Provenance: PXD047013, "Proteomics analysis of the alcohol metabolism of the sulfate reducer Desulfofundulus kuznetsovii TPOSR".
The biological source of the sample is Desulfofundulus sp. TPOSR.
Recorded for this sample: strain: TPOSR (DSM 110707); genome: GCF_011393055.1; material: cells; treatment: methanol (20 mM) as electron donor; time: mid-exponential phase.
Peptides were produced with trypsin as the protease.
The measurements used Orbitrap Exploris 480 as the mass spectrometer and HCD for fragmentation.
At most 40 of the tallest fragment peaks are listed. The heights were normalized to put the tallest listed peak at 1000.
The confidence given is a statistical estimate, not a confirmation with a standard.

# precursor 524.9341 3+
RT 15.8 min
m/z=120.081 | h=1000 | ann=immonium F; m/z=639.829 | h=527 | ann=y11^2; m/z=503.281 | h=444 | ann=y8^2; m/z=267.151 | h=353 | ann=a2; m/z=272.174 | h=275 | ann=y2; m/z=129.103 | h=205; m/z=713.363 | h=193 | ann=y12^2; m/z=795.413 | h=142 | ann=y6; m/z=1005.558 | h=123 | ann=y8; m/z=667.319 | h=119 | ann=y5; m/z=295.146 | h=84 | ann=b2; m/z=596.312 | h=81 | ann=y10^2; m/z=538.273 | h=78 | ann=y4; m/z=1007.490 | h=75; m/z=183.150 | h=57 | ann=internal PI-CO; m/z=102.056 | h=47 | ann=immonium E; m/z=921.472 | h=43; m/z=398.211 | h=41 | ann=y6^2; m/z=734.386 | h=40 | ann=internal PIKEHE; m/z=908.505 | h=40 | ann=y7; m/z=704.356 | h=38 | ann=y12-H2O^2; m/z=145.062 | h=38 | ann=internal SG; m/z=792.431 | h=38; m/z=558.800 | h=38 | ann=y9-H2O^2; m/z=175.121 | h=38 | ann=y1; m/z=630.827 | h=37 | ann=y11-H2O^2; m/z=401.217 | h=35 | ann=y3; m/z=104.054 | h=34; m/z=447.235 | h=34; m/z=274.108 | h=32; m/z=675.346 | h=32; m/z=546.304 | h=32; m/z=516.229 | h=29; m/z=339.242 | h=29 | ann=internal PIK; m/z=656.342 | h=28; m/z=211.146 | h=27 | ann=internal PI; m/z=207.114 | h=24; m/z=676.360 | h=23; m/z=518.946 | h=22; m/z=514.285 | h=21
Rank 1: FFSGEPIKEHEPR
ID confidence: 99%
Chemical formula: C72H105N19O21; Theoretical neutral mass: 1571.7732 Da; Precursor mass error: +4.6 ppm; Explained intensity: 85%; Cleavages seen: 11 of 12; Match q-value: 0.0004; Protein match: Methylenetetrahydrofolate reductase (SAMN02745219_00964, A0A1M6DLP4); Location: 144-156; Neutral mass: 1571.780 Da; Specificity: one end was not made by the enzyme